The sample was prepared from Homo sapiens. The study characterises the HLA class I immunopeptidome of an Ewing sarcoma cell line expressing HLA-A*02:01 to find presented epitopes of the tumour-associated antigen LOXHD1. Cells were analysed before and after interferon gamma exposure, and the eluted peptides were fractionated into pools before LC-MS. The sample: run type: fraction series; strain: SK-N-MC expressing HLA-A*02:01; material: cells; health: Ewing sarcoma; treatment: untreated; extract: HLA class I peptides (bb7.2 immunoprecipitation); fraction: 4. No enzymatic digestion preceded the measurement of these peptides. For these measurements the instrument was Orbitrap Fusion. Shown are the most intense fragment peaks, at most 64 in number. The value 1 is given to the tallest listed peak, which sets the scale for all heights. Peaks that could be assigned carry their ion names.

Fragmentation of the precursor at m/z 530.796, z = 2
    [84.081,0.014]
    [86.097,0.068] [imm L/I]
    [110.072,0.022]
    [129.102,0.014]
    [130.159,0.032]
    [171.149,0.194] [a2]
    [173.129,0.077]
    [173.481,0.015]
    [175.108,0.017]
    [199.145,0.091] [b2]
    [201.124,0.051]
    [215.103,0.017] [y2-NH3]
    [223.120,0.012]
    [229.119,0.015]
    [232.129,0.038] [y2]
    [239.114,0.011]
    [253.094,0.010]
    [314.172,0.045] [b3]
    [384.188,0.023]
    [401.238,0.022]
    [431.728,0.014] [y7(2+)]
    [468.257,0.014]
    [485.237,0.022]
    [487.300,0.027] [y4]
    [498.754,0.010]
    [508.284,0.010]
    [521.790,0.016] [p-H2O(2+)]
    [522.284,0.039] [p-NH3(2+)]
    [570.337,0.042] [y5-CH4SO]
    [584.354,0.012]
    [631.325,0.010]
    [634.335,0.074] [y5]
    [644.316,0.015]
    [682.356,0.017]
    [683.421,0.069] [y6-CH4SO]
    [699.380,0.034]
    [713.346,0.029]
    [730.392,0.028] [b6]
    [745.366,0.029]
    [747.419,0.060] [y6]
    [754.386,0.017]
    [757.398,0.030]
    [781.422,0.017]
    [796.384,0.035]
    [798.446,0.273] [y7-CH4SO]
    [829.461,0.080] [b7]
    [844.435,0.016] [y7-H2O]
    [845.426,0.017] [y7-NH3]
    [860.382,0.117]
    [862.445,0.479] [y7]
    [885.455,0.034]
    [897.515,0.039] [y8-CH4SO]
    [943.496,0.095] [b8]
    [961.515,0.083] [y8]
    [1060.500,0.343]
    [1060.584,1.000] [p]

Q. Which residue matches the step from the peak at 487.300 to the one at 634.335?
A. That is a gap of 147.035, so it matches methionine (M) with oxidation (residue mass 147.035).

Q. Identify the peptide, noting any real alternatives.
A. VVDIM(ox)RVNV
Confidence: 99%

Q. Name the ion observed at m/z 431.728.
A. The signal at m/z 431.728 corresponds to y7(2+), namely the last 7 residues (DIMRVNV), charge 2+.

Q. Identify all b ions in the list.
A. b2, b3, b6, b7 and b8.